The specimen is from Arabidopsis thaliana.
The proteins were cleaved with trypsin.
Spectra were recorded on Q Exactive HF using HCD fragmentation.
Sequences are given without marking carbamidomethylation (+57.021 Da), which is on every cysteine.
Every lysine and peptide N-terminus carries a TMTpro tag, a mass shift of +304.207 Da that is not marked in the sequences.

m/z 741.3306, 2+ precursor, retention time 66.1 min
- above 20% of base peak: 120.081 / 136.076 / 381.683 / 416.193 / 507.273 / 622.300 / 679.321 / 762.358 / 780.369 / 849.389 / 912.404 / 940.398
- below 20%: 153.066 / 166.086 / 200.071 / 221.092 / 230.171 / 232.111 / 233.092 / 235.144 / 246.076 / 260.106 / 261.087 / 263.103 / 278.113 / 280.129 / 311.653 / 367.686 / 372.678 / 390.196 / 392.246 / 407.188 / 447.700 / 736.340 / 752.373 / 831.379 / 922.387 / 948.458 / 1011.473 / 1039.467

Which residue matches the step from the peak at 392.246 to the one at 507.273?
The step is 115.027; aspartate (D) has residue mass 115.027 and matches it.

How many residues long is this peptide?
Length: 10 residues.

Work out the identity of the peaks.
| m/z | ion |
|---|---|
| 166.086 | y1 |
| 280.129 | y2 |
| 392.246 | b1 |
| 507.273 | b2 |
| 622.300 | b3 |
| 679.321 | b4 |
| 780.369 | b5 |
| 940.398 | b6 |
| 1039.467 | b7 |
| 263.103 | y2-NH3 |
| 762.358 | b5-H2O |
| 922.387 | b6-H2O |
| 752.373 | a5 |
| 912.404 | a6 |
| 1011.473 | a7 |
| 232.111 | internal-CV-CO |
| 260.106 | internal-CV |
| 278.113 | internal-YN |
| 120.081 | F immonium |
| 136.076 | Y immonium |

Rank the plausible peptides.
SDDGTCVYNF [0.99]

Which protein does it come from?
Ribulose bisphosphate carboxylase/oxygenase activase, chloroplastic (RCA, P10896), residues 465 to 474.